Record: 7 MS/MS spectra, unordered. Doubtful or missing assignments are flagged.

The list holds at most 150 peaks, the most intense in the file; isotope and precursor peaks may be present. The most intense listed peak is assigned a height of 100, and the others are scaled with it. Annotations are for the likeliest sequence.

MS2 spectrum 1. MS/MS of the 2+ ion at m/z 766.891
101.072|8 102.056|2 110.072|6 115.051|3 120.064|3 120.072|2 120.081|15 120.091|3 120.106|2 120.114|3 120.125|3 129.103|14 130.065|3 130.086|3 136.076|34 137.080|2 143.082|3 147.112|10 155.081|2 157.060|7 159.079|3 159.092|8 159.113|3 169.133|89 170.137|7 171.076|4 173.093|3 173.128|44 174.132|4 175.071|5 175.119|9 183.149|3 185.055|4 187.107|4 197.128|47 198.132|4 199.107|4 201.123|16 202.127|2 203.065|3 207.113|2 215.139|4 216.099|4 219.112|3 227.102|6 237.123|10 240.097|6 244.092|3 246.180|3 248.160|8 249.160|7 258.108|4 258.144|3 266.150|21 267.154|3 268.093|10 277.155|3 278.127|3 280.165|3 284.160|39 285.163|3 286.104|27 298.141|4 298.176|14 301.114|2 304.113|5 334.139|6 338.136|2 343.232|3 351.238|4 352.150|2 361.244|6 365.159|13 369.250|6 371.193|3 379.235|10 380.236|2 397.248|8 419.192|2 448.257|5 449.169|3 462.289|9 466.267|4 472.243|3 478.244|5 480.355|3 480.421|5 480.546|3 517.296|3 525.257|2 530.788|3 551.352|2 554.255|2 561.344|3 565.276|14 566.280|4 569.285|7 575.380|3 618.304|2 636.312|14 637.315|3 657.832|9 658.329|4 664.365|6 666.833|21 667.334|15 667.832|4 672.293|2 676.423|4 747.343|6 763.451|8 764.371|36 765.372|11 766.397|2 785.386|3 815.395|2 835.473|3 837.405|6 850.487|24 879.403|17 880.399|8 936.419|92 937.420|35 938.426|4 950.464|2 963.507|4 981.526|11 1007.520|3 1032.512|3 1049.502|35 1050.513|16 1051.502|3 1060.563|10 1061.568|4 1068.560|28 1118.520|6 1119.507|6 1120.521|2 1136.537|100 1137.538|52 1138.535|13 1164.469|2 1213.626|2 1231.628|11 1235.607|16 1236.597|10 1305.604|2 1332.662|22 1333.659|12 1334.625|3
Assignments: none made
Interpretation: none found

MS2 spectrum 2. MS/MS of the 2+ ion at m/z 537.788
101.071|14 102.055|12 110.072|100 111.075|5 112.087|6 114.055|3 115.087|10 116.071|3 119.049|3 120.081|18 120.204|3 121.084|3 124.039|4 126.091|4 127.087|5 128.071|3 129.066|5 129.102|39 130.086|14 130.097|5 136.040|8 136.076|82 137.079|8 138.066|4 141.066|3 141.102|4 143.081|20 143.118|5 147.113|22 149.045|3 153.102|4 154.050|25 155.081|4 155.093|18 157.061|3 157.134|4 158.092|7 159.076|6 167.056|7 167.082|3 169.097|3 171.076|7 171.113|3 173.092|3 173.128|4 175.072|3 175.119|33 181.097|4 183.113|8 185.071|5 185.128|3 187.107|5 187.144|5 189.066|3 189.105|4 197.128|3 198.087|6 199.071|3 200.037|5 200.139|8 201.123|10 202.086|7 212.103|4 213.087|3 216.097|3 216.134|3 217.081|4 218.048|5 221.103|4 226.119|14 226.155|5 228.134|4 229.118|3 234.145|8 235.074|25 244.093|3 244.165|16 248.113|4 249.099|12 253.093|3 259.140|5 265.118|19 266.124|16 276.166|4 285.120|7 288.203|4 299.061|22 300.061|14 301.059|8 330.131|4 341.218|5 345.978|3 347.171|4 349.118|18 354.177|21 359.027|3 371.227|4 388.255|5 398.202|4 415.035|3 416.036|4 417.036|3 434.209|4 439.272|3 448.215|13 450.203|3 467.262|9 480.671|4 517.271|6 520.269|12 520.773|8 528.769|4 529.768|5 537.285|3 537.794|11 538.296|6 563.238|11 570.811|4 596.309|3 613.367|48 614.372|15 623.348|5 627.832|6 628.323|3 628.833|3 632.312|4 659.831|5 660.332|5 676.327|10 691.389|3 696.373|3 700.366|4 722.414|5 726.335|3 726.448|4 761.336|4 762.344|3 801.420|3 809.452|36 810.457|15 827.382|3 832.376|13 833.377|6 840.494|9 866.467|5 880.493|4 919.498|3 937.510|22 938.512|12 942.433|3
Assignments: {"147.11": "y1", "388.26": "y3", "613.37": "y5", "726.45": "y6", "840.49": "y7", "235.07": "b2", "349.12": "b3", "129.10": "y1-H2O", "130.09": "y1-NH3", "371.23": "y3-NH3", "171.08": "b2-CH4SO", "285.12": "b3-CH4SO", "398.20": "b4-CH4SO", "101.07": "immonium Q", "614.37": "y5 iso1"}
Interpretation: SM[+15.9949]NIPQQIK
Assignment confidence: low

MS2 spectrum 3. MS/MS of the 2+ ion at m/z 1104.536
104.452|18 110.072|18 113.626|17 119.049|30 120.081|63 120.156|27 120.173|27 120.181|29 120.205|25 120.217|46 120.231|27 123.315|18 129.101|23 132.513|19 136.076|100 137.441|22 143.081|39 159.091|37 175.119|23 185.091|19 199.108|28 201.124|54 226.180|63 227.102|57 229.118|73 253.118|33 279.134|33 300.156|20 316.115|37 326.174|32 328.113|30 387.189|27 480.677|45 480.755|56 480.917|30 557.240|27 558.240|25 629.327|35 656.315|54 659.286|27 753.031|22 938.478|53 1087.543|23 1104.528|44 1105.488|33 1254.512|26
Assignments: none made
Interpretation: unknown

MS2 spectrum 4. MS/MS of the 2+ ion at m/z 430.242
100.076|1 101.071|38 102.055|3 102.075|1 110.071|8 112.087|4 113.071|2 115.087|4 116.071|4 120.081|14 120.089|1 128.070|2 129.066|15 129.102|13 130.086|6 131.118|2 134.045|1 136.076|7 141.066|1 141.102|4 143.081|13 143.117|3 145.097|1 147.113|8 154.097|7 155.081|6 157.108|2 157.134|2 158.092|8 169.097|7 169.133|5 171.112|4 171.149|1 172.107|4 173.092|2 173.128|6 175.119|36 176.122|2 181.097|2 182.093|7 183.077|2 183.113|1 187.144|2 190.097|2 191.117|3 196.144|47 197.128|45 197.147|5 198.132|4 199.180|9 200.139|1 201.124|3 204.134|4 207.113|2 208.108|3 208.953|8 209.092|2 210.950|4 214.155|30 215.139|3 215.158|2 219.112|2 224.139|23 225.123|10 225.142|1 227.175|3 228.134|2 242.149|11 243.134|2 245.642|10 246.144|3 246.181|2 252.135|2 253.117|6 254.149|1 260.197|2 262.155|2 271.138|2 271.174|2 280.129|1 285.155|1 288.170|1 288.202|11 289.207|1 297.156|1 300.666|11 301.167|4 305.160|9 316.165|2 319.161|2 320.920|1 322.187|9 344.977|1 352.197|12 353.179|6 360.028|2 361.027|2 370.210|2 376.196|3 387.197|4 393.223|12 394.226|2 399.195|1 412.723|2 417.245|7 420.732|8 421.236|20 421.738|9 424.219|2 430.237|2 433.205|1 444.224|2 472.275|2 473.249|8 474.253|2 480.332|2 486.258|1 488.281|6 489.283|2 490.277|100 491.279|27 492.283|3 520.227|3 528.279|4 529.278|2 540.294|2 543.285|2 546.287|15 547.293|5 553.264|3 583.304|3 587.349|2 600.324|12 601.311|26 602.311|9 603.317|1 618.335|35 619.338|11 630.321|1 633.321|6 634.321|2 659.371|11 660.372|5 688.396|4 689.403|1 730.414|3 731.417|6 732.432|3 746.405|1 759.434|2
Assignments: {"175.12": "y1", "288.20": "y2", "417.25": "y3", "546.29": "y4", "659.37": "y5", "730.41": "y6", "157.11": "y1-H2O", "158.09": "y1-NH3", "271.17": "y2-NH3", "528.28": "y4-H2O", "182.09": "b2-H2O", "183.08": "b2-NH3", "424.22": "b4-H2O", "553.26": "b5-H2O", "101.07": "a1", "172.11": "a2", "420.73": "parent-H2O++", "102.06": "immonium E", "112.09": "immonium R-NH3", "102.08": "a1 iso1", "176.12": "y1 iso1", "289.21": "y2 iso1", "421.24": "parent-H2O++ iso1", "421.74": "parent-H2O++ iso2", "529.28": "y4-H2O iso1", "547.29": "y4 iso1", "660.37": "y5 iso1", "731.42": "y6 iso1"}
Interpretation: QALEELR isolated at M+1
Assignment confidence: high
Calculated monoisotopic mass: 857.4607 Da
Residues the ladder does not order: none

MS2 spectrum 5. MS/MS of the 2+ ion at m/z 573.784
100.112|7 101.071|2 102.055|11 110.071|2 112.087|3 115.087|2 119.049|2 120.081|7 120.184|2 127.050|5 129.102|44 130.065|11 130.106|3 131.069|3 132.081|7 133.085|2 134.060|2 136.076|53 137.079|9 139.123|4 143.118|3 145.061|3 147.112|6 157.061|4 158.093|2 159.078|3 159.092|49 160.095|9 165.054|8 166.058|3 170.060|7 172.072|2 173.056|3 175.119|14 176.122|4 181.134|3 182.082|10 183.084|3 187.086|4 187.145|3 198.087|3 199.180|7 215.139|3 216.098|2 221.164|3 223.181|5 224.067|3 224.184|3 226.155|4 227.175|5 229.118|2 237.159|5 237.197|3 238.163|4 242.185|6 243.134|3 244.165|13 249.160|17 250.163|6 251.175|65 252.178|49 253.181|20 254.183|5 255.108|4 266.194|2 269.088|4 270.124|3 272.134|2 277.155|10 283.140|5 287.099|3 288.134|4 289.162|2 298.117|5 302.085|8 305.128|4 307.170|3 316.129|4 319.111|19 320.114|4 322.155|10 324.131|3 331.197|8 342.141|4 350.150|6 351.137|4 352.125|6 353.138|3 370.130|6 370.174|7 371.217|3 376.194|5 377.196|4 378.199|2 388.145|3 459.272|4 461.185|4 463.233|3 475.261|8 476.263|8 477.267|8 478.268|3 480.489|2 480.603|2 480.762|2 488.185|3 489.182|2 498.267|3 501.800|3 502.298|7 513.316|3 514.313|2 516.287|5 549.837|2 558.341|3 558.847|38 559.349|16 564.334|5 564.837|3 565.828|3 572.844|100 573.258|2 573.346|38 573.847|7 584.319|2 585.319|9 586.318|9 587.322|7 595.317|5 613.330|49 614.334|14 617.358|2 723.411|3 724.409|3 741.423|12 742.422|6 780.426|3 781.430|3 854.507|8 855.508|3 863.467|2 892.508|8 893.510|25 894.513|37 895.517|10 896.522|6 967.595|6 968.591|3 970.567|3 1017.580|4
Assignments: none made
Interpretation: unknown

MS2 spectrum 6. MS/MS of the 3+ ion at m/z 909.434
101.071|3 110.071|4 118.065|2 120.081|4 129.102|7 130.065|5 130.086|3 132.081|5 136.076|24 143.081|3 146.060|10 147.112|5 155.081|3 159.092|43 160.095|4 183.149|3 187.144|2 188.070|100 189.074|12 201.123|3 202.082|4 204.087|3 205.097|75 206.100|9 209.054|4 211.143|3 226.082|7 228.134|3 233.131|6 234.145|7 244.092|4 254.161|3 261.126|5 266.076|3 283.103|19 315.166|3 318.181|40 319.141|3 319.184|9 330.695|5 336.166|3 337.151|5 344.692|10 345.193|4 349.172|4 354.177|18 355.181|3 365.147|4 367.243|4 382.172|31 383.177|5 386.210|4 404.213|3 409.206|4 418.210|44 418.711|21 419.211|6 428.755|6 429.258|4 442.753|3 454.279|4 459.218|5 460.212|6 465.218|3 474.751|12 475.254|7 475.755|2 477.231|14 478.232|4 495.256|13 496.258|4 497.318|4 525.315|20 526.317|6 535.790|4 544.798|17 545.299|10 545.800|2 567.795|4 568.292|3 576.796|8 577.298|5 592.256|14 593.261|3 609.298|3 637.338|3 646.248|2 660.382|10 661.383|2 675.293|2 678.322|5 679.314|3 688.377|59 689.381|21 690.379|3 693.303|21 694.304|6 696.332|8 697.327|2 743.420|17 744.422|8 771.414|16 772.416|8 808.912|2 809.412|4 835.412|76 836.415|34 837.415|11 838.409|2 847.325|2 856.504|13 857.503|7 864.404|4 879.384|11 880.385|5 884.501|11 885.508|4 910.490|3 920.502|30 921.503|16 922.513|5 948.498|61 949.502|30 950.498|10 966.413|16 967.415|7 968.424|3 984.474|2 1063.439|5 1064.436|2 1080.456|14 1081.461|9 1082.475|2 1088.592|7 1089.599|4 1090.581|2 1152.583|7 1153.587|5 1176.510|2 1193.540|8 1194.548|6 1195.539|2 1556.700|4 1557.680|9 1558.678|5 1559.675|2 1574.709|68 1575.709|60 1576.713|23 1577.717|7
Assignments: none made
Interpretation: no peptide assigned

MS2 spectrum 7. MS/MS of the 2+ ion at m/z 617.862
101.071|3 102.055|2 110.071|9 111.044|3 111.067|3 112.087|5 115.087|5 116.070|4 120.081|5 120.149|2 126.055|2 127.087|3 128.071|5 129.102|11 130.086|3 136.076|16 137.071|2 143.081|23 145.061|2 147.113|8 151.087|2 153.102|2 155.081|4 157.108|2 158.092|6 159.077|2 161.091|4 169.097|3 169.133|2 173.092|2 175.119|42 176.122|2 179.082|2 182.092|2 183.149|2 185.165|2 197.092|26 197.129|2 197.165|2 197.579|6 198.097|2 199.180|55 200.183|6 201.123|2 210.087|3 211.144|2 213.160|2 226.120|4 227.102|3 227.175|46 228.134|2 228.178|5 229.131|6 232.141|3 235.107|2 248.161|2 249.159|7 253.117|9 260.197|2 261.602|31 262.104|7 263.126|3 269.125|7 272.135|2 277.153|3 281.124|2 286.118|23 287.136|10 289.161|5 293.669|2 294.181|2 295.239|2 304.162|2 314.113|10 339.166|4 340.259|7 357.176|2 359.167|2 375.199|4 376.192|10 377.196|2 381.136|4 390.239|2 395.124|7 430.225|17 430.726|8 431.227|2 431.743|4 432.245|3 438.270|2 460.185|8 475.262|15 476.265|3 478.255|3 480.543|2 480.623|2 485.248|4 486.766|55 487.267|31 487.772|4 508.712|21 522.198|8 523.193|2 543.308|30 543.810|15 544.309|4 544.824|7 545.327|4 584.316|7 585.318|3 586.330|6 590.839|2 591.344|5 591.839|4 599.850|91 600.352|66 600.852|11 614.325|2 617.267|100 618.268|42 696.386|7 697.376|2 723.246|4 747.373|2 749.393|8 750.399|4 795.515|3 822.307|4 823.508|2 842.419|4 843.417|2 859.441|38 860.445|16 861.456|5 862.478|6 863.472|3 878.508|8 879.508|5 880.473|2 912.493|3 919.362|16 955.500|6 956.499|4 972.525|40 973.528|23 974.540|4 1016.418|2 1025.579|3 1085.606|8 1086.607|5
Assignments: none made
Interpretation: unidentified

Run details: Sample source (organism): Drosophila melanogaster. Digested with trypsin. The mass spectrometer used was Q Exactive, with HCD as the fragmentation method.